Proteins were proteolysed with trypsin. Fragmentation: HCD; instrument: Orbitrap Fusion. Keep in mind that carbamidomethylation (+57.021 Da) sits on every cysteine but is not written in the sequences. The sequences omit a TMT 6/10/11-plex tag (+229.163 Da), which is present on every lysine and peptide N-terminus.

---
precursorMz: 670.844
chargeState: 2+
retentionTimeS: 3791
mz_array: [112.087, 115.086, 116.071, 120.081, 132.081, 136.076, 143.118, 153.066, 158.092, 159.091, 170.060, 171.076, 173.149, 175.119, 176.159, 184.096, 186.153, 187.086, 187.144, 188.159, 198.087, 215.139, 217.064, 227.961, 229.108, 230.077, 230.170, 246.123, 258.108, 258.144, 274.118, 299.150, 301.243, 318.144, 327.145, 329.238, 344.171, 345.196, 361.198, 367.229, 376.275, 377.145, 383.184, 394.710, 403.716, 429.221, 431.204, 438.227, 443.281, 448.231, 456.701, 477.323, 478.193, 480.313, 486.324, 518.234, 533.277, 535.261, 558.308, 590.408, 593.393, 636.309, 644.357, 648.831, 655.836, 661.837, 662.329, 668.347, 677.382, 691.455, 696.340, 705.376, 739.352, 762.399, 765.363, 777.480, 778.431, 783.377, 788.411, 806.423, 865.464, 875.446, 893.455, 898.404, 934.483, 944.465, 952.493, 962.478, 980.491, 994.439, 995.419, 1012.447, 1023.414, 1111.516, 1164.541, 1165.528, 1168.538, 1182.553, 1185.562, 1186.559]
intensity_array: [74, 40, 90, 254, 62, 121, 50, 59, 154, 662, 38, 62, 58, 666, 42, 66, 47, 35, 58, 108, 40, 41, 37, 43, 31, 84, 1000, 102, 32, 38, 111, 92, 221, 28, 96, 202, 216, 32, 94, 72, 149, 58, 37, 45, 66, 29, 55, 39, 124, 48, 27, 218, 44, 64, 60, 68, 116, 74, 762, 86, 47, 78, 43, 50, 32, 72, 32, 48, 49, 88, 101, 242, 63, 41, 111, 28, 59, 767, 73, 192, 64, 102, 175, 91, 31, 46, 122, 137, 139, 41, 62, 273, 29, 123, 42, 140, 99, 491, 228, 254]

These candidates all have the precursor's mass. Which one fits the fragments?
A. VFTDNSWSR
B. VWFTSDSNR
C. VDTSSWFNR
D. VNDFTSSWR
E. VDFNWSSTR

D, that is, VNDFTSSWR. How many b and y ions does each candidate match? 7 for A, 3 for B, 3 for C, 15 for D and 5 for E.

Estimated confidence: 0.99
Identified fragments: y1 +R at 175.119; y2 +W at 361.198; y3 +S at 448.231; y4 +S at 535.261; y5 +T at 636.309; y6 +F at 783.377; y7 +D at 898.404; y8 +N at 1012.447; b1 +V at 329.238; b2 +N at 443.281; b3 +D at 558.308; b4 +F at 705.376; b5 +T at 806.423; b6 +S at 893.455; b7 +S at 980.491; y1-NH3 at 158.092; y2-NH3 at 344.171; y3-NH3 at 431.204; y4-NH3 at 518.234; y6-H2O at 765.363; y6-H2O 2+ at 383.184; y8-H2O at 994.439; y8-NH3 at 995.419; b5-H2O at 788.411; b6-H2O at 875.446; b7-H2O at 962.478; a1 at 301.243; a4 at 677.382; a5 at 778.431; a6 at 865.464; a7 at 952.493; parent-H2O 2+ at 661.837; parent-NH3 2+ at 662.329; int(ND) at 230.077; int(SW-CO) at 246.123; int(SW) at 274.118; int(NDF) at 377.145; int(NDFT) at 478.193; R-NH3 immonium at 112.087; F immonium at 120.081; W immonium at 159.091; intact tag at 230.170